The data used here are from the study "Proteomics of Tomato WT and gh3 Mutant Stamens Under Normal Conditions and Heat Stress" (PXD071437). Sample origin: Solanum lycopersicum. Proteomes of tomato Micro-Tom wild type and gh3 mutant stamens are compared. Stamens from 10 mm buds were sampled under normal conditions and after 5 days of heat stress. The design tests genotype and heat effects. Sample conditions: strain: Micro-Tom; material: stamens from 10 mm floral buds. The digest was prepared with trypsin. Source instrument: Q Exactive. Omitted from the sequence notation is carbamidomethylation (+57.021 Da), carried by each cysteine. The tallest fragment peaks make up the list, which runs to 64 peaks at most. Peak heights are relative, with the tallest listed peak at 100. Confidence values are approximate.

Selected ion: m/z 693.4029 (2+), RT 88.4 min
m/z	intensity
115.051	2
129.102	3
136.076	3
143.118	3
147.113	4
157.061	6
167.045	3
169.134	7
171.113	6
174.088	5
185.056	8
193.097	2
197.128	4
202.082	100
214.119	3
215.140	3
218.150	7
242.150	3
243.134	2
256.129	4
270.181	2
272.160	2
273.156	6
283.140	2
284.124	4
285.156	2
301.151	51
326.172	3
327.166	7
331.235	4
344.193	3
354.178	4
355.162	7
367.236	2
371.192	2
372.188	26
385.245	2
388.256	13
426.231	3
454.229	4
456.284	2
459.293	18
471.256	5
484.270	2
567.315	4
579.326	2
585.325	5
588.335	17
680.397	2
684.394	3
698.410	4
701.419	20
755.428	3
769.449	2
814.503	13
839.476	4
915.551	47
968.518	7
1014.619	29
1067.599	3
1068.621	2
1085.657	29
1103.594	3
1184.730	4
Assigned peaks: {"y1 +K": 147.113, "y2 +A": 218.150, "y3 +L": 331.235, "y4 +G": 388.256, "y5 +A": 459.293, "y6 +E": 588.335, "y7 +L": 701.419, "y8 +L": 814.503, "y9 +T": 915.551, "y10 +V": 1014.619, "y11 +A": 1085.657, "y12 +V": 1184.730, "b2 +SN": 202.082, "b3 +V": 301.151, "b4 +A": 372.188, "b5 +V": 471.256, "y1-H2O": 129.102, "y11-NH3": 1068.621, "b2-NH3": 185.056, "b3-H2O": 283.140, "b3-NH3": 284.124, "b4-H2O": 354.178, "b4-NH3": 355.162, "b5-NH3": 454.229, "a2": 174.088, "a3": 273.156, "a4": 344.193, "parent-H2O 2+": 684.394, "int. VA-CO": 143.118, "int. VA": 171.113, "int. TL-H2O": 197.128, "int. NV": 214.119, "int. TL": 215.140, "int. AGL": 242.150, "int. LE": 243.134, "int. VAV": 270.181, "int. AVT": 272.160, "int. NVA": 285.156, "int. LEAG": 371.192, "int. AVTL": 385.245}
Possible peptides:
  SNVAVTLLEAGLAK (very strong, 99%)
Molecular formula: C61H108N16O20; Error: -1.0 ppm; Share of listed intensity explained: 85%; Bonds covered: 12 of 13; Taxon: Solanum lycopersicum